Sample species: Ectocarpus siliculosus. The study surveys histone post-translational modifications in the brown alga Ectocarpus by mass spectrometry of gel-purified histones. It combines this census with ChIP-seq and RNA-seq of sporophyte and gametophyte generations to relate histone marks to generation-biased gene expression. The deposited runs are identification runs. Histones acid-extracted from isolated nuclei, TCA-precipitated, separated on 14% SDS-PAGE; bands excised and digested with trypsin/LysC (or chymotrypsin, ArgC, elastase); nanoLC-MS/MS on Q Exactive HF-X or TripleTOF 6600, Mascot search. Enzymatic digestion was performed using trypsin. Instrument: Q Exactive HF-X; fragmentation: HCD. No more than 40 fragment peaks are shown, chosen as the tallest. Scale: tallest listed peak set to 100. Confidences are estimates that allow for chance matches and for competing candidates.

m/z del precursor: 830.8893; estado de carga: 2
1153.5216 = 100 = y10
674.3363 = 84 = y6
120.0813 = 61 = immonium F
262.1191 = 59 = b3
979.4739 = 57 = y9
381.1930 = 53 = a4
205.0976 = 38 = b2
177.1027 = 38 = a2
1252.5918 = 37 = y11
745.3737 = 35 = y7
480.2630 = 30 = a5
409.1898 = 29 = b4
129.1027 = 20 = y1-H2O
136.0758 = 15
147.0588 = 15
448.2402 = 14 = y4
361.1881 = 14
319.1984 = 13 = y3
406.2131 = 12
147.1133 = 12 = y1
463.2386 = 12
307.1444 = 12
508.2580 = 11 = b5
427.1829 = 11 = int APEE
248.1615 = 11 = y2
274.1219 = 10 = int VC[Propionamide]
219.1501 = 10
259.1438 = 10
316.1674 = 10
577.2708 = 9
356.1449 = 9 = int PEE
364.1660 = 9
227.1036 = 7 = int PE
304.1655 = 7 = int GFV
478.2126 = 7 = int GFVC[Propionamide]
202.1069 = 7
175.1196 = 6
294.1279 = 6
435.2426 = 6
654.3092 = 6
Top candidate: GFGFVC[Propionamide]FSAPEEATK (probable)
Molecular formula: C76H109N17O23S
Calculated mass: 1659.7603 Da
Protein: Polyadenylate-binding protein (PABP, D8LTD5)
Protein positions: 383-397
Stretches of unproven order: G1-F2, F7-S8, P10-E11